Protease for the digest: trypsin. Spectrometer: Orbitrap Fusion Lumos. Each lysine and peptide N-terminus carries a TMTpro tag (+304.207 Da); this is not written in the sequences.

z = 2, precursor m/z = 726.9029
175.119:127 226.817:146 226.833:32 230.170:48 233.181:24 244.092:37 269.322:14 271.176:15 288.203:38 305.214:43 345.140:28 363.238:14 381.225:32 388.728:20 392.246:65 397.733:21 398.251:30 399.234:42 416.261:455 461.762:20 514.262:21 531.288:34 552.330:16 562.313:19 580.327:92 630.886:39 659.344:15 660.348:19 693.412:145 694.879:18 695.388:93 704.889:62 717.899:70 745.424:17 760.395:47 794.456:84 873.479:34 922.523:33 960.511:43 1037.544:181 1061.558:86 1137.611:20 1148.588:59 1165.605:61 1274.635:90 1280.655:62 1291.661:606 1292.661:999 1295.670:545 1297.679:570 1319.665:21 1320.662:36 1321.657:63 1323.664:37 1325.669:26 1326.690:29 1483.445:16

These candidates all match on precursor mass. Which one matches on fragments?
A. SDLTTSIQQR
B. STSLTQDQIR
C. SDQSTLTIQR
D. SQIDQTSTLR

Choose B, STSLTQDQIR.

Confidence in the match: near certain
Fragment matches: 175.12 = y1; 271.18 = y2-NH3; 288.20 = y2; 305.21 = intact tag; 345.14 = internal TQD; 392.25 = b1; 398.25 = y3-H2O; 399.23 = y3-NH3; 416.26 = y3; 514.26 = y4-NH3; 531.29 = y4; 552.33 = a3; 562.31 = b3-H2O; 580.33 = b3; 659.34 = y5; 693.41 = b4; 717.90 = parent-H2O(2+); 760.40 = y6; 794.46 = b5; 873.48 = y7; 922.52 = b6; 960.51 = y8; 1037.54 = b7; 1061.56 = y9; 1137.61 = a8; 1165.61 = b8